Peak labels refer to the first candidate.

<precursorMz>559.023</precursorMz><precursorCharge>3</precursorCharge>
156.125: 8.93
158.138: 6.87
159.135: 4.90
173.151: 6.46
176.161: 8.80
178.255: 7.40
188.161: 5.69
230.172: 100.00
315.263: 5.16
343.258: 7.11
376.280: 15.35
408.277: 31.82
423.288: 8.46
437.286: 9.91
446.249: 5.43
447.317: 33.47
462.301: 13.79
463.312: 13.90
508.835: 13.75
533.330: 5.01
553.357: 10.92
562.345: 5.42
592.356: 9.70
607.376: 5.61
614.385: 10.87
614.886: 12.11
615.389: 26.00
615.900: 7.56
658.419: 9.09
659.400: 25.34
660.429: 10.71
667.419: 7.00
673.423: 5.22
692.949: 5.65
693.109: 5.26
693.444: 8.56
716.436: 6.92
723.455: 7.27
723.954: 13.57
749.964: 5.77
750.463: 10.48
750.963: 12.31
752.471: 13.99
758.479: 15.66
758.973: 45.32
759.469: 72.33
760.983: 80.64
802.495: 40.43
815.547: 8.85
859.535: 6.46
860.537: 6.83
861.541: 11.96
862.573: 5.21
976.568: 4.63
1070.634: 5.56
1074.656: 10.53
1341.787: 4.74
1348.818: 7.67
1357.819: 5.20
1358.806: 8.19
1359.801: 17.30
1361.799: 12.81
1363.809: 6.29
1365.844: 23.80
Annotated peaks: 230.172 cleaved tag; 376.280 y1; 437.286 b4++; 463.312 y2; 592.356 y3; 615.900 y7++; 802.495 y5
Putative peptide: [TMT6plex]-TNAK[TMT6plex]PIESK[TMT6plex]
Confidence: fairly confident, 90%
Formula: C66[13C]12H134N15[15N]3O21 | Theoretical neutral mass: 1674.0285 Da | Matched intensity: 21% | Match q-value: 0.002 | From protein: Chaperonin GroEL (groEL, B8FNT7) | Residues: 132-140 | Neutral mass: 1674.047 Da

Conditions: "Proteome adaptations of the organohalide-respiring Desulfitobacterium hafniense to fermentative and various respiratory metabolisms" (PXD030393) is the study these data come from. The sample was obtained from Desulfitobacterium hafniense DCB-2. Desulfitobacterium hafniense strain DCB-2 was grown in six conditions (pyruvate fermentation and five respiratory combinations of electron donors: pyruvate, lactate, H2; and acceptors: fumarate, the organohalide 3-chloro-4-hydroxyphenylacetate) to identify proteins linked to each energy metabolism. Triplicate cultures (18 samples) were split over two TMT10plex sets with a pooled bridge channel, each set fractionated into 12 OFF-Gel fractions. Sample details: strain: DCB-2; material: cells; extract: OFF-Gel peptide fraction; fraction: 11. The enzyme used for digestion was trypsin. Spectra were acquired by HCD fragmentation; the instrument was Orbitrap Fusion Lumos.